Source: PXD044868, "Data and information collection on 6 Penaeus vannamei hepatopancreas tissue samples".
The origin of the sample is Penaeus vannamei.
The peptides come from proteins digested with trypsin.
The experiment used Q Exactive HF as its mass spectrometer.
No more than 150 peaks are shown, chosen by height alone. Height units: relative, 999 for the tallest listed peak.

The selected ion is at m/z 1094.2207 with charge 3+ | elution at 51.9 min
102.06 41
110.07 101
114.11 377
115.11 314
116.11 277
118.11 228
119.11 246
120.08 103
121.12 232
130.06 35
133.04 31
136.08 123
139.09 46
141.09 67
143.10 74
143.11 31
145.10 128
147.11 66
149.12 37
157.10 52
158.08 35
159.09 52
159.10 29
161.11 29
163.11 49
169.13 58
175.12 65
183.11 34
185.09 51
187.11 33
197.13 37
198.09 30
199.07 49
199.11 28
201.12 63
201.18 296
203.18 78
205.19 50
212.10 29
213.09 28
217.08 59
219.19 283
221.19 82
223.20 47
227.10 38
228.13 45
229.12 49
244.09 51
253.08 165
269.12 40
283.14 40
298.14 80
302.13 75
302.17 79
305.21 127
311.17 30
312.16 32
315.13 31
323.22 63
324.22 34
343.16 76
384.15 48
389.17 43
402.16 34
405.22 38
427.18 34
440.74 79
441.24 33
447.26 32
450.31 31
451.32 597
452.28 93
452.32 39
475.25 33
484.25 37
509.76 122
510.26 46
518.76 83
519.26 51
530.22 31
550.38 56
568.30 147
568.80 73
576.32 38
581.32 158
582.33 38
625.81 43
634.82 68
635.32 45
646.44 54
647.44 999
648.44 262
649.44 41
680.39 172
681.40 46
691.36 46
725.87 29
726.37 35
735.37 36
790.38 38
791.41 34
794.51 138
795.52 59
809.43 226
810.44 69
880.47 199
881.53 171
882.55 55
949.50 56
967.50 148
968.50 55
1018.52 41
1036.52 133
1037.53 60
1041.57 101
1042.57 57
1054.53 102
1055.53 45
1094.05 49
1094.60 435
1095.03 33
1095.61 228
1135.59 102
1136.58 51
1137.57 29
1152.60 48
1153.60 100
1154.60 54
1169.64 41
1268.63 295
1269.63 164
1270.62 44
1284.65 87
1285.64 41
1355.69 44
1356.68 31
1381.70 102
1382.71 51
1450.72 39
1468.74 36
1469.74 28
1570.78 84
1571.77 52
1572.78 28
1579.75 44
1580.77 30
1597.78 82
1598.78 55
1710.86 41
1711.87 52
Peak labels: 102.06 (imm(E)), 114.11 (reporter ion), 115.11 (reporter ion), 116.11 (reporter ion), 118.11 (reporter ion), 119.11 (reporter ion), 121.12 (reporter ion), 133.04 (imm(C(cam))), 169.13 (PV-CO internal), 187.11 (SV internal), 197.13 (PV internal), 199.07 (SE-H2O internal), 217.08 (SE internal), 228.13 (IGG internal), 229.12 (EV internal), 244.09 (DQ internal), 302.13 (SVD internal), 315.13 (ADQ internal), 389.17 (SSVD internal), 451.32 (y1), 452.28 (b1), 550.38 (y2), 576.32 (y7-H2O 2+), 581.32 (b2), 647.44 (y3), 648.44 (y3 13C), 649.44 (y3 13C2), 680.39 (b3), 681.40 (b3 13C), 791.41 (b4-H2O), 794.51 (y4), 795.52 (y4 13C), 809.43 (b4), 810.44 (b4 13C), 880.47 (b5), 881.53 (y5), 949.50 (b6-H2O), 967.50 (b6), 968.50 (b6 13C), 1036.52 (b7-H2O), 1037.53 (b7-H2O 13C), 1041.57 (y6), 1042.57 (y6 13C), 1054.53 (b7), 1055.53 (b7 13C), 1135.59 (b8-H2O), 1152.60 (y7-NH3), 1153.60 (b8), 1154.60 (b8 13C), 1169.64 (y7), 1268.63 (b9), 1269.63 (b9 13C), 1284.65 (y8), 1355.69 (y9), 1356.68 (y9 13C), 1381.70 (b10), 1382.71 (b10 13C), 1450.72 (b11-H2O), 1468.74 (b11), 1469.74 (b11 13C), 1570.78 (y12), 1571.77 (y12 13C), 1572.78 (y12 13C2), 1579.75 (b12-H2O), 1580.77 (b12-H2O 13C), 1597.78 (b12), 1598.78 (b12 13C), 1710.86 (b13), 1711.87 (b13 13C)
Candidate peptides:
#1 (+304.21)-FEVEASSVDLSEIGGTADQC(+57.02)SFPVK(+304.21) - 0.99
Mods: an iTRAQ 8-plex tag on the N-terminus, carbamidomethylation on C20 and an iTRAQ 8-plex tag on K25
Calculated mass: 3279.6430 Da
Bonds covered: 22 of 24
Protein: Transmembrane 9 superfamily member (C7M84_016049, A0A3R7PBH5)
Taxon: Penaeus vannamei